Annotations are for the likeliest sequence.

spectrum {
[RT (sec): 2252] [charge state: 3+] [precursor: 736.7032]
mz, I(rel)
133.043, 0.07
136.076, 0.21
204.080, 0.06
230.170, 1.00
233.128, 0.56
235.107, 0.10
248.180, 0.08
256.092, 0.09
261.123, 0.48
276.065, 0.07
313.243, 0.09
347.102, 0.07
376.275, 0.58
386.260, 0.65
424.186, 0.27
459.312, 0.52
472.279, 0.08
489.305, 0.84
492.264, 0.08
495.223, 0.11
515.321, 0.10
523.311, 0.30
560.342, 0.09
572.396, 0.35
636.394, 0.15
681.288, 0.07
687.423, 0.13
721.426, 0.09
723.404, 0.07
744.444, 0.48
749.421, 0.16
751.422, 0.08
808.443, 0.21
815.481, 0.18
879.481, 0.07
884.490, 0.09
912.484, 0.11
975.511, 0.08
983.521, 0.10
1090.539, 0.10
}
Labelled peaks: y1 +K[+229.1629] at 376.28; y2 +M[+15.9949] at 523.31; y3 +L at 636.39; y4 +D at 751.42; y5 +G at 808.44; y6 +A at 879.48; b2 +MK[+229.1629] at 489.31; b4 +PY at 749.42; b5 +Y at 912.48; b6 +A at 983.52; b6++ at 492.26; y2-CH4SO at 459.31; y3-CH4SO at 572.40; y4-CH4SO at 687.42; y5-CH4SO at 744.44; y6-CH4SO at 815.48; y7-CH4SO at 975.51; y8-CH4SO at 1090.54; b2-NH3 at 472.28; a4 at 721.43; a5 at 884.49; ADC[+57.0215] internal at 347.10; PYY internal at 424.19; PYYA internal at 495.22; PYYAAD internal at 681.29; Imm-C(cam) at 133.04; Imm-Y at 136.08; whole tag at 230.17
Suggested sequence: MK[+229.1629]PYYAADC[+57.0215]AGDLM[+15.9949]K[+229.1629], 0.99
Formula: C91[13C]8H156N20[15N]2O28S3 | Share of listed intensity explained: 73% | Cleavages seen: 10 of 14 | Neutral mass: 2207.088 Da | Order not fixed by the main ion series: M1-K2, P3-Y4, A7-C9

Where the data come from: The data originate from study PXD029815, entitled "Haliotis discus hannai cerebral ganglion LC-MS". The sample analysed here came from Haliotis discus hannai. Experimental condition: run type: fraction series; material: cerebral ganglion; time of day: 00:00 (group D) and 12:00 (group L) mixed in TMT set. Proteolysis was carried out with trypsin. Which instrument and fragmentation? LTQ FT and HCD.